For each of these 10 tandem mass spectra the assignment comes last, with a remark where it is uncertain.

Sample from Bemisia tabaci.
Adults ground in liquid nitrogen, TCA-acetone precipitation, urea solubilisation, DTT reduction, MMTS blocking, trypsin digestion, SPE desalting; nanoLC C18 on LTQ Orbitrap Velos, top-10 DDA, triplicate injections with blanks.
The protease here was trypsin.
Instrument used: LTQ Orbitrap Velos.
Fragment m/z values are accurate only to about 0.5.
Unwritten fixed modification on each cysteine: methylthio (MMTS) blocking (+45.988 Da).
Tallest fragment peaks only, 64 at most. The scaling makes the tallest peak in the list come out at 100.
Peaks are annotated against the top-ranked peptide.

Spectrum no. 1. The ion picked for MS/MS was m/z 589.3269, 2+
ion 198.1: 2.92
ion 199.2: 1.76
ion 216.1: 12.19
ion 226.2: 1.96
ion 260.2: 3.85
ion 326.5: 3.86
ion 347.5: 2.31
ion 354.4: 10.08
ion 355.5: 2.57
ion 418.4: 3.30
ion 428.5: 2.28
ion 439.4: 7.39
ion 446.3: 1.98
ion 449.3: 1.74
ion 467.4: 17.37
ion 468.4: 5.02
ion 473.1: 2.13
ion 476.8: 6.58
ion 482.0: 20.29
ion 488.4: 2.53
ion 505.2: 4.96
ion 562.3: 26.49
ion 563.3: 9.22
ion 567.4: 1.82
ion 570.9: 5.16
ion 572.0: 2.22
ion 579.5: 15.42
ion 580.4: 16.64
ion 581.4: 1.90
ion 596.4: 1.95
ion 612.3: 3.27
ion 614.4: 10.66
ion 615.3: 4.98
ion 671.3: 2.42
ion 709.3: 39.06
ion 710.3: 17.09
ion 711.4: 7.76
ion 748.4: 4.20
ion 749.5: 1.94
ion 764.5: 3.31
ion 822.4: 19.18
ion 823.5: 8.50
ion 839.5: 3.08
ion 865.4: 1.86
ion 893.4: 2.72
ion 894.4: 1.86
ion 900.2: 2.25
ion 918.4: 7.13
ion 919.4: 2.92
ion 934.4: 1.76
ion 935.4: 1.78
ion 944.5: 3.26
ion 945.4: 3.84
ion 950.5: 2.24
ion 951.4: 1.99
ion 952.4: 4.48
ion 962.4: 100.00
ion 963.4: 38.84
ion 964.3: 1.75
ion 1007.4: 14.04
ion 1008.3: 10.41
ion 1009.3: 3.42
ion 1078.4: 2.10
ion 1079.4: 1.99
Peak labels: b2-H2O = 198.1 | b2 = 216.1 | y2 = 260.2 | y8^2 = 482.0 | y4 = 488.4 | precursor-H2O^2 = 580.4 | y6 = 764.5 | b8-H2O = 900.2 | b8 = 918.4 | b8 isotope = 919.4 | y8-H2O = 944.5 | y8-NH3 = 945.4 | y8 = 962.4 | y8 isotope = 963.4
Suggested sequence: SKPTFEVELK [0.75]

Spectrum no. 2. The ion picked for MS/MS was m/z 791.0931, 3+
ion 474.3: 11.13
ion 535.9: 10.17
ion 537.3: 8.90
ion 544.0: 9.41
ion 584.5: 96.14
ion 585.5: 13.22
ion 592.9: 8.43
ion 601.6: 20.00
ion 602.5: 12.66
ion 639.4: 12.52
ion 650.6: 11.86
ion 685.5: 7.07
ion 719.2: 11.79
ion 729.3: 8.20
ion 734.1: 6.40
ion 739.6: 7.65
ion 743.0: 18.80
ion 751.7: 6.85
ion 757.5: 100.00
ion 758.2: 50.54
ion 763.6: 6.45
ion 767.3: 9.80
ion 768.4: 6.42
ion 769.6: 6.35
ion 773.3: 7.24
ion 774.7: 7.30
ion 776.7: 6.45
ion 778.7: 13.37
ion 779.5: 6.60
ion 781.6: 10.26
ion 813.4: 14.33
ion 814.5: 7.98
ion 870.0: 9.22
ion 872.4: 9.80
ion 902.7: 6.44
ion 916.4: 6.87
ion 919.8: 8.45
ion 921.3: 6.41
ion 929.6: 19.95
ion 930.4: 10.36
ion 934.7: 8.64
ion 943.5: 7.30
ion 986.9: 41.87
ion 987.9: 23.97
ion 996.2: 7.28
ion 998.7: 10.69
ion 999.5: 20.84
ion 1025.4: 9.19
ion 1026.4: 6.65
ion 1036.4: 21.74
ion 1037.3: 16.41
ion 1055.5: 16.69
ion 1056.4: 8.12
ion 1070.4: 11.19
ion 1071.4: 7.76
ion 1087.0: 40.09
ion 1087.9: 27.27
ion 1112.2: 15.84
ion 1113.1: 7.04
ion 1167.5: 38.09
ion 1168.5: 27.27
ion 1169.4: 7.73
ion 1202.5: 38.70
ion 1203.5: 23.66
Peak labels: no ion series assigned
Suggested sequence: none found

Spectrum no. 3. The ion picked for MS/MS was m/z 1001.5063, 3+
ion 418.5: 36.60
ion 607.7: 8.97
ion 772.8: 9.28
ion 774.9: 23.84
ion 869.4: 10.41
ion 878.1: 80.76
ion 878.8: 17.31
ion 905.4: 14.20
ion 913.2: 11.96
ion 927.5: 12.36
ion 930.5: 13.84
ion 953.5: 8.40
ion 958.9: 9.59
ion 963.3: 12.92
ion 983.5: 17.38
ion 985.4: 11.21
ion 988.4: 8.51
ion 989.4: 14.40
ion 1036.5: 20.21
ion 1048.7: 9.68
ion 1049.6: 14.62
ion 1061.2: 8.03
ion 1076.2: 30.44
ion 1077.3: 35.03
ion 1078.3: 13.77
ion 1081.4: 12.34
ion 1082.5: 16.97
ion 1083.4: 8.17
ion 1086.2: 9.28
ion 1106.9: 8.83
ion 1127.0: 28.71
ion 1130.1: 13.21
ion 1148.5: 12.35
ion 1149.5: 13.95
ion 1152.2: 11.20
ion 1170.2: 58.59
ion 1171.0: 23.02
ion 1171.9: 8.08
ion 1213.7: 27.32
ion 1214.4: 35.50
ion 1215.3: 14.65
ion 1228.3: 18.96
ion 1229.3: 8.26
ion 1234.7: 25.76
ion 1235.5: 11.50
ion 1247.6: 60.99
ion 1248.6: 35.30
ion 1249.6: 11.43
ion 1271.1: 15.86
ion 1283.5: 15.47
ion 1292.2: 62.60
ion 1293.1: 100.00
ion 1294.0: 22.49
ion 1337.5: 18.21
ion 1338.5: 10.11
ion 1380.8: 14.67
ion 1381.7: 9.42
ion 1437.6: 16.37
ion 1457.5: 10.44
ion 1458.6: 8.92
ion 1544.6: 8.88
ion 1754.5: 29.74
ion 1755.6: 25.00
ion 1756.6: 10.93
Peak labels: no ion series assigned
Suggested sequence: no confident match

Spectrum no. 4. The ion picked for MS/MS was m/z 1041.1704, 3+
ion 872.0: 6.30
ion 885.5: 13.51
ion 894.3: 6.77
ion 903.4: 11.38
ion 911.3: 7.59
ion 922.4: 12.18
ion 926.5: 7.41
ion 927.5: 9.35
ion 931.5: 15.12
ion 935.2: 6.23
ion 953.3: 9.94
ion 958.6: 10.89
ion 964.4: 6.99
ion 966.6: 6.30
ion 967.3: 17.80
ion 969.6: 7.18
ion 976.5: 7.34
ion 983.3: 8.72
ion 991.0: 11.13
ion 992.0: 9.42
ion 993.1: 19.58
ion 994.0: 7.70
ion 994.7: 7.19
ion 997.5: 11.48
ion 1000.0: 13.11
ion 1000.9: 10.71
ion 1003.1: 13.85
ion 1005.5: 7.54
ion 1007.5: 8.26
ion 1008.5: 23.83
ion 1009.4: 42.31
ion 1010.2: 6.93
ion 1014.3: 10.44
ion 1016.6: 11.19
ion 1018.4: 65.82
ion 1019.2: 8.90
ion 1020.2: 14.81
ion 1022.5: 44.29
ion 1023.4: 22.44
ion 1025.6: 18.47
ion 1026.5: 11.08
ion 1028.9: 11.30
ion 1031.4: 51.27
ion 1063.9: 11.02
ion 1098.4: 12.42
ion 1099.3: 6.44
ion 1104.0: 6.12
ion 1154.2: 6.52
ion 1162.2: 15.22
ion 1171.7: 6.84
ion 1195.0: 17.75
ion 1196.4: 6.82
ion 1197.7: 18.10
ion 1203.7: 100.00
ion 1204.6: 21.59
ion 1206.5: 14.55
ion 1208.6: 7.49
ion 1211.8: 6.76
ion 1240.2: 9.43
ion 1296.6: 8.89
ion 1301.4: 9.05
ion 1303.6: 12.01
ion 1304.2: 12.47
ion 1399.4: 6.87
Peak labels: no ion series assigned
Suggested sequence: unassigned

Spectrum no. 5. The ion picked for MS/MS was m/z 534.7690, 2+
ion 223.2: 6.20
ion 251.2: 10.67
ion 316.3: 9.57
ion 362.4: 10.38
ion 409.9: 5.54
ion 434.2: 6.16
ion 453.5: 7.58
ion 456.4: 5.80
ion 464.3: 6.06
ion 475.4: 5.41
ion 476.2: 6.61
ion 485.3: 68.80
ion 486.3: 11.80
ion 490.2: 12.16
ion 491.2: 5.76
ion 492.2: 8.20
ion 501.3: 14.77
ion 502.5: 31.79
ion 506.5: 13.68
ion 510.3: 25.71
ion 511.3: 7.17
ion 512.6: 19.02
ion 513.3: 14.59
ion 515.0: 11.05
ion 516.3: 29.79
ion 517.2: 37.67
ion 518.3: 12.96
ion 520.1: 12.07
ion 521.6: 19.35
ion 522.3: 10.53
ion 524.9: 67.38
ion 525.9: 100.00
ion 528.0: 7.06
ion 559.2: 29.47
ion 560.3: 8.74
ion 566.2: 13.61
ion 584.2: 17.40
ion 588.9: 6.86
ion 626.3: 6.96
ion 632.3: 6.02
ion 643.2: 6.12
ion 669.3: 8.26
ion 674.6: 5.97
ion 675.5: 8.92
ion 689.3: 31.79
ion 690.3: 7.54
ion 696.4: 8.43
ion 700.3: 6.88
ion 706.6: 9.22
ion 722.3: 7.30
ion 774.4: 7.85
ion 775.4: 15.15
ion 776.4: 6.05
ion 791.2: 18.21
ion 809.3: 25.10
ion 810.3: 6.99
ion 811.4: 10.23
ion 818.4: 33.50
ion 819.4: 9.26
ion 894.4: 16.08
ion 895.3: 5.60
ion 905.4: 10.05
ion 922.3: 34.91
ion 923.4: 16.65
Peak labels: y4-H2O = 492.2 | y4 = 510.3 | y4 isotope = 511.3 | precursor-H2O^2 = 525.9 | b5 = 559.2 | b5 isotope = 560.3 | y6 = 696.4 | b6 = 722.3 | b7-H2O = 791.2 | b7 = 809.3 | b7 isotope = 810.3 | y7 = 811.4 | b8-NH3 = 905.4 | b8 = 922.3 | b8 isotope = 923.4
Suggested sequence: TRDGEYSIK [0.90]
Monoisotopic mass: 1067.5247 Da
From protein: non-specific serine/threonine protein kinase (BEMITA_LOCUS13833, A0A9P0AP93)
Residues: 694-702
Species: Bemisia tabaci

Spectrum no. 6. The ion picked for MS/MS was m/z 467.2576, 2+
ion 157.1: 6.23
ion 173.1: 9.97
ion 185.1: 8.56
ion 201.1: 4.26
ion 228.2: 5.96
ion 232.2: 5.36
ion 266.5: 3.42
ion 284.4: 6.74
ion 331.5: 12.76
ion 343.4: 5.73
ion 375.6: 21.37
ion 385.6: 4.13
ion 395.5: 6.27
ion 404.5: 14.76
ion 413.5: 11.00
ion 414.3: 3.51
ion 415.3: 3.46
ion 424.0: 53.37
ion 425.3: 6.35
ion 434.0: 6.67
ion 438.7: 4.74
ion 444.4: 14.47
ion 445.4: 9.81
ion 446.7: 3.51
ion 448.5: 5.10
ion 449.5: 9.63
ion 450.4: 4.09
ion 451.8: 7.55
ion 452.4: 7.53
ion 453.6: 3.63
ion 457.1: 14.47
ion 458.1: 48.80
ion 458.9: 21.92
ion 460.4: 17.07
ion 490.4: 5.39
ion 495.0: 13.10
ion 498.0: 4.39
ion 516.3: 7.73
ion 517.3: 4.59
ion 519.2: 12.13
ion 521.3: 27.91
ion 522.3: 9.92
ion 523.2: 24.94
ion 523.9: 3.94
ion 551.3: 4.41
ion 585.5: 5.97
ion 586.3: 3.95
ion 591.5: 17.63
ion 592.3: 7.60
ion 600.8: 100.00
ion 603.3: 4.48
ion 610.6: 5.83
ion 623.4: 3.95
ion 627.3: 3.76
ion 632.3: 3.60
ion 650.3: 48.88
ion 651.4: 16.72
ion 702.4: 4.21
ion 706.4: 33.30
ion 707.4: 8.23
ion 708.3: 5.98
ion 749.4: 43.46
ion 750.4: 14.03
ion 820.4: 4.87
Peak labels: b2 = 228.2 | y2 = 232.2 | y3 = 331.5 | b3 = 343.4 | y4 = 444.4 | precursor-H2O^2 = 458.1 | b4 = 490.4 | b5-H2O = 585.5 | y5 = 591.5 | b5 = 603.3 | b6 = 702.4 | y6 = 706.4 | y6 isotope = 707.4
Suggested sequence: INDFIVGR [0.75]

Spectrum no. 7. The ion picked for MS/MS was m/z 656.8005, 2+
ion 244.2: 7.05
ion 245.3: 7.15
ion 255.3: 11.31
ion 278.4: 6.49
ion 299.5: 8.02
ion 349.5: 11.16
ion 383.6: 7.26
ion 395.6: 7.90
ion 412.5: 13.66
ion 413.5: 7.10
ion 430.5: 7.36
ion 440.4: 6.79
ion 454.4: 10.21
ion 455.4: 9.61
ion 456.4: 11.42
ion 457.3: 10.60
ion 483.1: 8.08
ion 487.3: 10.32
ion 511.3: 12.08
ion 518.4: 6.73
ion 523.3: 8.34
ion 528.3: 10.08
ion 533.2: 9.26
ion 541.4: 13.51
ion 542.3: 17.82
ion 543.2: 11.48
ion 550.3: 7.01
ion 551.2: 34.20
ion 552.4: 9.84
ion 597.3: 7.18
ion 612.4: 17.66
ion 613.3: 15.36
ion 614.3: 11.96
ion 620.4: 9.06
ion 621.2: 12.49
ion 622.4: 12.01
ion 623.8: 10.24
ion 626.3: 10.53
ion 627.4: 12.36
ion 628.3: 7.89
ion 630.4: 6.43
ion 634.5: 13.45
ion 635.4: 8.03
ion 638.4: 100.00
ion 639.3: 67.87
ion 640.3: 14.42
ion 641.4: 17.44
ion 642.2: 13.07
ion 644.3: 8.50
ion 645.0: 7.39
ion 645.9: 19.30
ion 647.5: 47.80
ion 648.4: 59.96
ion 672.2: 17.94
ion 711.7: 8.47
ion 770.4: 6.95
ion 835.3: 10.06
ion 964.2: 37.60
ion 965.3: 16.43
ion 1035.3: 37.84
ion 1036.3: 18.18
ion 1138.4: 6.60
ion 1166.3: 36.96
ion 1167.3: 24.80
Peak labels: y5 = 641.4 | precursor-H2O^2 = 647.5 | b5 = 672.2 | y6 = 770.4 | b6 = 835.3 | b7 = 964.2 | b7 isotope = 965.3 | b8 = 1035.3 | b8 isotope = 1036.3 | b9 = 1166.3 | b9 isotope = 1167.3
Suggested sequence: REQEEYEAMK [0.40]

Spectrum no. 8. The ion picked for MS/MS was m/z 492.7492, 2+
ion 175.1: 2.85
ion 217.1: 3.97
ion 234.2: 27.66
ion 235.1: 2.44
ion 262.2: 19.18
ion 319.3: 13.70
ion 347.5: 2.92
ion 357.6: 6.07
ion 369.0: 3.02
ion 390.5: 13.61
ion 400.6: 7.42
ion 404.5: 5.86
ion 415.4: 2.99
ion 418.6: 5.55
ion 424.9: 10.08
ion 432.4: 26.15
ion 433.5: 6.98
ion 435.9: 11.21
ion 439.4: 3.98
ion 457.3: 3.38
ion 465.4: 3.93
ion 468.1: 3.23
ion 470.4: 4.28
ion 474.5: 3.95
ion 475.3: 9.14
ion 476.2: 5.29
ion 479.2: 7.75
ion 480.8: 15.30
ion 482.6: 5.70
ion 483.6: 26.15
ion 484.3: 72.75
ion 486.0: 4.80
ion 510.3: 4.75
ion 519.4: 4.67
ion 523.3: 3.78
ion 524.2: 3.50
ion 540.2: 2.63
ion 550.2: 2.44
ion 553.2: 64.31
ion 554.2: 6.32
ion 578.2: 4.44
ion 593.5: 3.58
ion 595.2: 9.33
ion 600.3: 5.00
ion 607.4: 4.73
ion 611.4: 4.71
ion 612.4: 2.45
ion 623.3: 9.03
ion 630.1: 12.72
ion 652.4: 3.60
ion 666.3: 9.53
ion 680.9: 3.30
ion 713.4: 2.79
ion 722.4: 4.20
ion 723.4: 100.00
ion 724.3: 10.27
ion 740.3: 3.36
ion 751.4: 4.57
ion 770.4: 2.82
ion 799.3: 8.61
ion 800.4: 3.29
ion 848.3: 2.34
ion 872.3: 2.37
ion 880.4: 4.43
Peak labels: y1 = 175.1 | a2 = 234.2 | b2 = 262.2 | b3 = 319.3 | y3 = 390.5 | b4 = 432.4 | b4 isotope = 433.5 | y7^2 = 435.9 | precursor-H2O^2 = 483.6 | y4 = 553.2 | y4 isotope = 554.2 | b5-NH3 = 578.2 | b5 = 595.2 | y5 = 666.3 | y6 = 723.4 | y6 isotope = 724.3
Suggested sequence: NFGLYSQR [0.95]
Monoisotopic mass: 983.4825 Da
From protein: Aspartate aminotransferase, cytoplasmic (BEMITA_LOCUS7730, A0A9P0AA42)
Residues: 254-261
Species: Bemisia tabaci

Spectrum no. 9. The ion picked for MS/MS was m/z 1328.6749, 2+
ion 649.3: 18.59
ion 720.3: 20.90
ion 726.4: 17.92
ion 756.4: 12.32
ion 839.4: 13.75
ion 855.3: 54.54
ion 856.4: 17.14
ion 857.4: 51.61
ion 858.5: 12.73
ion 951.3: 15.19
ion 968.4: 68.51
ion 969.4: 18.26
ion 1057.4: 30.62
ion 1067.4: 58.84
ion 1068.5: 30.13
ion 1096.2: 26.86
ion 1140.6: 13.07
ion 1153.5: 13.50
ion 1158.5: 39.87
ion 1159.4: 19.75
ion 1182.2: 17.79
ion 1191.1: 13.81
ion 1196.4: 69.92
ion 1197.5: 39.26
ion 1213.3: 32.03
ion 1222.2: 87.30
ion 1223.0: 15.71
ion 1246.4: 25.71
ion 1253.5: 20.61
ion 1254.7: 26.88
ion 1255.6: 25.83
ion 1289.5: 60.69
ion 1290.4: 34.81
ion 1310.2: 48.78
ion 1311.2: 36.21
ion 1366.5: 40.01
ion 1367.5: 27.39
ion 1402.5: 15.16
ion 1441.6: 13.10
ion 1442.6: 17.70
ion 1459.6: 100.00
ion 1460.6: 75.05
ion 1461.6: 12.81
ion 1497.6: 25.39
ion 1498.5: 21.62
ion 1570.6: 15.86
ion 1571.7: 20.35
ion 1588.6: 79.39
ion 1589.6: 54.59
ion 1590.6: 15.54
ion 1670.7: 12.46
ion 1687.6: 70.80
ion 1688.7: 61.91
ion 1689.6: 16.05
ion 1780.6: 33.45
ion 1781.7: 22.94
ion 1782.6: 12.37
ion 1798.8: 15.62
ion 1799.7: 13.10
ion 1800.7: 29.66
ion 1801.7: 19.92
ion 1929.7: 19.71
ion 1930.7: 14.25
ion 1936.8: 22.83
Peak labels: no ion series assigned
Suggested sequence: no peptide assigned

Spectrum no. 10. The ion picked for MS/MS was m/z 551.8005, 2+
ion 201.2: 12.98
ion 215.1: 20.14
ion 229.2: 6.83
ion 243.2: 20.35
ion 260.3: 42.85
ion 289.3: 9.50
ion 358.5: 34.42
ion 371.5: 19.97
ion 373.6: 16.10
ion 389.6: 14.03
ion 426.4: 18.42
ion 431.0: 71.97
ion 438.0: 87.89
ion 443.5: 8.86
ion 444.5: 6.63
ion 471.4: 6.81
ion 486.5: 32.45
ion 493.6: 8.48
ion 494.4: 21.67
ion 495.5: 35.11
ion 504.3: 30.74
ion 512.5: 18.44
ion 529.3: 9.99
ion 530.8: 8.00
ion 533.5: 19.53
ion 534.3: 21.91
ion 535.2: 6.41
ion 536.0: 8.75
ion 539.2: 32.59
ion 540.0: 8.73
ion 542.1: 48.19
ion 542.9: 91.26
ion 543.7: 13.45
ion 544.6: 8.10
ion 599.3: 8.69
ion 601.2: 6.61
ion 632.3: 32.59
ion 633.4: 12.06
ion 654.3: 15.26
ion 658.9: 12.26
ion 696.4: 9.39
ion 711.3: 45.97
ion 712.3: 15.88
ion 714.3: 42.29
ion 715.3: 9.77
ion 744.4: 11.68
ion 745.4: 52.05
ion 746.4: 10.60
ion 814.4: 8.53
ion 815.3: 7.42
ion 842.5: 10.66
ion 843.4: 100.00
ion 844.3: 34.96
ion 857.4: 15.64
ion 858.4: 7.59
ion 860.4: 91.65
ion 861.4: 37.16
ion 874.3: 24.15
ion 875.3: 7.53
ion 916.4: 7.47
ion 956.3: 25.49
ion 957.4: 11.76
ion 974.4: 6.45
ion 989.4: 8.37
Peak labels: a2 = 215.1 | b2 = 243.2 | y2 = 260.3 | y7^2 = 431.0 | b4 = 471.4 | y8^2 = 495.5 | y4 = 504.3 | precursor-H2O^2 = 542.9 | b5 = 599.3 | y5 = 632.3 | y5 isotope = 633.4 | b6-H2O = 696.4 | b6 = 714.3 | b6 isotope = 715.3 | y6 = 745.4 | y6 isotope = 746.4 | b7 = 843.4 | b7 isotope = 844.3 | y7 = 860.4 | y7 isotope = 861.4 | b8 = 956.3 | b8 isotope = 957.4 | y8 = 989.4
Suggested sequence: LEDLKDELK [0.95]
Monoisotopic mass: 1101.5918 Da
From protein: Prefoldin subunit 4 (BEMITA_LOCUS4647, A0A9P0F180)
Residues: 37-45
Species: Bemisia tabaci